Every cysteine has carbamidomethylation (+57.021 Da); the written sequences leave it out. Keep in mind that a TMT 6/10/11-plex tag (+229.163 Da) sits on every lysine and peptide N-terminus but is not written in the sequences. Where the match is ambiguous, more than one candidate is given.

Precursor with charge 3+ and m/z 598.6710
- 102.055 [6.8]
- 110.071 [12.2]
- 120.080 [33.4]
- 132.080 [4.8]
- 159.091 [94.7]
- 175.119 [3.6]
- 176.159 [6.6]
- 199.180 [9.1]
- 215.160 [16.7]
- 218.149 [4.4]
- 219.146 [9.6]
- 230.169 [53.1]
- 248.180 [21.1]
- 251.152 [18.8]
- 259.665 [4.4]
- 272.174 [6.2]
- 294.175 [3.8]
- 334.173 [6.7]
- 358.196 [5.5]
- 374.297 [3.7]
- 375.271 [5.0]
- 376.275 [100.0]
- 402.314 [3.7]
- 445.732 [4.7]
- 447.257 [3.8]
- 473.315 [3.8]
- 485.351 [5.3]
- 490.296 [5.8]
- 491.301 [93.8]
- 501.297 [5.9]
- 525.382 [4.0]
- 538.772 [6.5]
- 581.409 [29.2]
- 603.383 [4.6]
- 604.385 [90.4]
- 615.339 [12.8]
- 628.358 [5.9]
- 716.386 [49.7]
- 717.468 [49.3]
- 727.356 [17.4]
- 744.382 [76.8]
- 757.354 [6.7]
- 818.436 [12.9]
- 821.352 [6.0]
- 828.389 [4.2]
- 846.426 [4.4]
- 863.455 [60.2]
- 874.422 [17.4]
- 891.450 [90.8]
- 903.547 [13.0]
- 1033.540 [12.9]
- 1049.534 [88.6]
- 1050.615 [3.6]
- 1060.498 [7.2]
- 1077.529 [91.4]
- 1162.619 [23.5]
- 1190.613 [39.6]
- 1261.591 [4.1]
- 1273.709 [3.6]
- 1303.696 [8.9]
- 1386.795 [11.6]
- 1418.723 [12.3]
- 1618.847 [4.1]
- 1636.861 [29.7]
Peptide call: RDNEFWLLDK, probability 99%
Modified residues: only the fixed ones
Formula: C77[13C]8H130N18[15N]2O22
Precursor error: +1.9 ppm
Cleavages seen: 8 of 9
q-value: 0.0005
Protein match: Transmembrane protein 143 (NEMVEDRAFT_v1g125584, A7SP24)
Position in protein: 76-85
Organism: Nematostella vectensis
Ions assigned: 376.28 (y1+) | 159.09 (immonium W) | 491.30 (y2+) | 1077.53 (b6+) | 891.45 (b5+) | 604.39 (y3+) | 1049.53 (a6+) | 744.38 (b4+) | 863.46 (a5+) | 230.17 (tag ion) | 716.39 (a4+) | 717.47 (y4+) | 1190.61 (b7+) | 120.08 (immonium F) | 1162.62 (a7+) | 251.15 (b2++) | 727.36 (b4-NH3+) | 874.42 (b5-NH3+) | 903.55 (y5+) | 615.34 (b3+) | 1418.72 (b9+) | 1303.70 (b8+) | 1060.50 (b6-NH3+) | 102.06 (immonium E) | 501.30 (b2+) | 1050.62 (y6+)

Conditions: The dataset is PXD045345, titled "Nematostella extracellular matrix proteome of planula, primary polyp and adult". Source species: Nematostella vectensis. Conditions of this sample: material: decellularized mesoglea (extracellular matrix). Proteolytic enzyme: trypsin. Note that the instrument was Q Exactive.